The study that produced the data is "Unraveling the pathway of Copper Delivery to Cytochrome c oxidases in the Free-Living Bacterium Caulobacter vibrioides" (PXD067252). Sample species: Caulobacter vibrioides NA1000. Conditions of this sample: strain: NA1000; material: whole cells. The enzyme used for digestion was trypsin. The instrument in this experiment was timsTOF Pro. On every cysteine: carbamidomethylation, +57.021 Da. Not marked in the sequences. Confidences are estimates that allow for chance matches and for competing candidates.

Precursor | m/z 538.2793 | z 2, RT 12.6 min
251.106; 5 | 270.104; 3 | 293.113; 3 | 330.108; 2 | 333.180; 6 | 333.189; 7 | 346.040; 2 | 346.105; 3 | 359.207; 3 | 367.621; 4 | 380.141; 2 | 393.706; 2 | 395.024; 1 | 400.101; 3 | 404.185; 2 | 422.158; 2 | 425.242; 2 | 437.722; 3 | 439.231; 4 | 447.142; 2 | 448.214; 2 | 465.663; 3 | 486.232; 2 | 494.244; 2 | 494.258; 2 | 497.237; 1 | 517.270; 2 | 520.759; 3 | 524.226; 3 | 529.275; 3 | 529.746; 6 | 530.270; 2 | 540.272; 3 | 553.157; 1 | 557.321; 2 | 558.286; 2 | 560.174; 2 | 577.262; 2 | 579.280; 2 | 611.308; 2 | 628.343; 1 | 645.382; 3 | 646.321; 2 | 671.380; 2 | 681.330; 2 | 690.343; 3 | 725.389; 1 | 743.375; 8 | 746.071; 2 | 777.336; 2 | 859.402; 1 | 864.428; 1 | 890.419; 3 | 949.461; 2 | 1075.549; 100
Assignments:
| m/z | ion |
|---|---|
| 333.189 | y3+ |
| 448.214 | y4+ |
| 577.262 | y5+ |
| 690.343 | y6+ |
| 628.343 | b6+ |
| 743.375 | b7+ |
| 494.244 | y9-NH3++ |
| 611.308 | b6-NH3+ |
| 529.275 | prec-H2O++ |
| 1075.549 | prec+ |
Peptide: AGTRLEDGTR
Certainty: very likely
Modifications: none; Chemical formula: C42H74N16O17; Intensity explained: 54%; Backbone bonds with an ion: 4 of 9; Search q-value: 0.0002; Organism: Caulobacter vibrioides; Neutral mass: 1074.544 Da